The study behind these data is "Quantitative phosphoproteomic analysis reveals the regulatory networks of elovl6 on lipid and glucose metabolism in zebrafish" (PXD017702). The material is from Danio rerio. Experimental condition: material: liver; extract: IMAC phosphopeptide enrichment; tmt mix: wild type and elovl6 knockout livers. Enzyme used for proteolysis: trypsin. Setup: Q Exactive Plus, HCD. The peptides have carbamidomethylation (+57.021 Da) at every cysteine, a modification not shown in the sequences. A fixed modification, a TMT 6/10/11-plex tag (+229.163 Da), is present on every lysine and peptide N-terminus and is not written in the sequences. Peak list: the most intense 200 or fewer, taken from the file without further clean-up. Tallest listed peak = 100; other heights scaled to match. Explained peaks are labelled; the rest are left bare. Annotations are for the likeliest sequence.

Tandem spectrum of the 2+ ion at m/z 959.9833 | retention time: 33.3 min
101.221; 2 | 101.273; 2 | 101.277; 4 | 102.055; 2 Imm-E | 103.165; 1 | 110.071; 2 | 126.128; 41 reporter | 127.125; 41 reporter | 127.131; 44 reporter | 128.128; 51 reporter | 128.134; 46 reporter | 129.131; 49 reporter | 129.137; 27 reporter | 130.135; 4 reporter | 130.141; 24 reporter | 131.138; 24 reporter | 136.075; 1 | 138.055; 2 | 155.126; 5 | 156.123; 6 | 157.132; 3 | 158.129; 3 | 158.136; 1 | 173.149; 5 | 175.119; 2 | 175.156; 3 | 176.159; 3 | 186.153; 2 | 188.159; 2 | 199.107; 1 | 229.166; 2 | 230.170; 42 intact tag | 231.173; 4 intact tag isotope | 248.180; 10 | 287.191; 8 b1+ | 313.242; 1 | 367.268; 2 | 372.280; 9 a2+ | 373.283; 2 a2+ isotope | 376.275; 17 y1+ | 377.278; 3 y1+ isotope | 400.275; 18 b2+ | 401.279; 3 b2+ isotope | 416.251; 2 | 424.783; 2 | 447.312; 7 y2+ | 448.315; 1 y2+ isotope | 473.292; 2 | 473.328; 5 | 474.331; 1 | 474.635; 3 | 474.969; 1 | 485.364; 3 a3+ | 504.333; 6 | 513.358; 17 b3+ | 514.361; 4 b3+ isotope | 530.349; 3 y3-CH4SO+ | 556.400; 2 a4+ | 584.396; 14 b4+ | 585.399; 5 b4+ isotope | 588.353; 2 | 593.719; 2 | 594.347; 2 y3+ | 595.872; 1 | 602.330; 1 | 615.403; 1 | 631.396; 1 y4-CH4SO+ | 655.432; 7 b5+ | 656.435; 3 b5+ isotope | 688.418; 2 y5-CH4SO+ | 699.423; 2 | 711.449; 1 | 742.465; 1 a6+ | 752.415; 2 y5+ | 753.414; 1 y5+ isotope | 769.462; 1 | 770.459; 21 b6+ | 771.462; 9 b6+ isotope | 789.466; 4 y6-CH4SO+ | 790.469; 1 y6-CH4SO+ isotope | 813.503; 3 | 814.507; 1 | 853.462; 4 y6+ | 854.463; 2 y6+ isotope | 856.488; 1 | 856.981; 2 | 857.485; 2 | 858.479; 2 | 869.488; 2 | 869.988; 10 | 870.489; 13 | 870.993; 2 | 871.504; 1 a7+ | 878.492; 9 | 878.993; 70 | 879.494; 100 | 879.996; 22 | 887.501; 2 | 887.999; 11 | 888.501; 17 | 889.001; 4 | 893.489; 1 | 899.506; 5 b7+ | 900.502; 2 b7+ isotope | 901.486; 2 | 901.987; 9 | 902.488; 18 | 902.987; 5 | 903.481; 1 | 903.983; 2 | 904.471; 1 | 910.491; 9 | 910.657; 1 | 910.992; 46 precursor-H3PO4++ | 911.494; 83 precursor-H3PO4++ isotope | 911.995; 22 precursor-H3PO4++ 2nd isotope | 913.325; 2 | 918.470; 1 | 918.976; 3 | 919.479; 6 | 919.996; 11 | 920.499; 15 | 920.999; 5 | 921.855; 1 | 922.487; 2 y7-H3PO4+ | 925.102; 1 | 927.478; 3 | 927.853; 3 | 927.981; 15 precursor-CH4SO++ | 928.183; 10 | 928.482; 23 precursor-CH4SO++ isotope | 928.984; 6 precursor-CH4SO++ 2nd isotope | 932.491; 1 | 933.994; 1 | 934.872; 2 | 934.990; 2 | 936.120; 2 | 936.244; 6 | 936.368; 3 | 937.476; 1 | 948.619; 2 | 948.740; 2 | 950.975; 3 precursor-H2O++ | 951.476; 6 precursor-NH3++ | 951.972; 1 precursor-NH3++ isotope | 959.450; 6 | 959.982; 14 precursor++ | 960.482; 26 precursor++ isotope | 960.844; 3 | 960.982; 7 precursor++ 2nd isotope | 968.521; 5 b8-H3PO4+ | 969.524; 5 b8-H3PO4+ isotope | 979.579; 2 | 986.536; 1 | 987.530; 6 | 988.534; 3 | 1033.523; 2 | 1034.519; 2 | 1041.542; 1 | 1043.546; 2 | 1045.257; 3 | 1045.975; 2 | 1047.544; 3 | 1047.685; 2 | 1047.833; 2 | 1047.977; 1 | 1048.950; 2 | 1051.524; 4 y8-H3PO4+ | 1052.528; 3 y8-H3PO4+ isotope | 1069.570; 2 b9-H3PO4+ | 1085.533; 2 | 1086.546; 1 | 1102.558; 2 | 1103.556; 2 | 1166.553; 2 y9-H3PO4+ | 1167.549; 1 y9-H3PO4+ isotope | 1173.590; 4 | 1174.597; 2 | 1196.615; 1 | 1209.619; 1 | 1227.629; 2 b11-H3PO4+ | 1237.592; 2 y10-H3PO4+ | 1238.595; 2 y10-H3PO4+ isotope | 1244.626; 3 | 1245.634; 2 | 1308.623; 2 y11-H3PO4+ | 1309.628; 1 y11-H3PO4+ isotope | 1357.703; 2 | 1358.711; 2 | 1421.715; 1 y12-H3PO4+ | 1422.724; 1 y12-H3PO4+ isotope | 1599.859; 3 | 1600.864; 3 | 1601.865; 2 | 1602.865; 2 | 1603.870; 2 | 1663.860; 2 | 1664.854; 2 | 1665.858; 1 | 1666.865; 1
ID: GILAADES[Phospho]TGTM[Oxidation]AK
Assignment confidence: confident
Mods: phosphorylation on S8 and oxidation on M12 | Formula: C72[13C]8H138N17[15N]2O30PS | Monoisotopic mass: 1917.9524 Da | Error: -0.2 ppm | Bond coverage: 12 of 13 | Source protein: Fructose-bisphosphate aldolase B (aldob, Q8JH71) | Taxon: Danio rerio | Neutral mass: 1917.952 Da | Order not shown by the fragments: G10-T11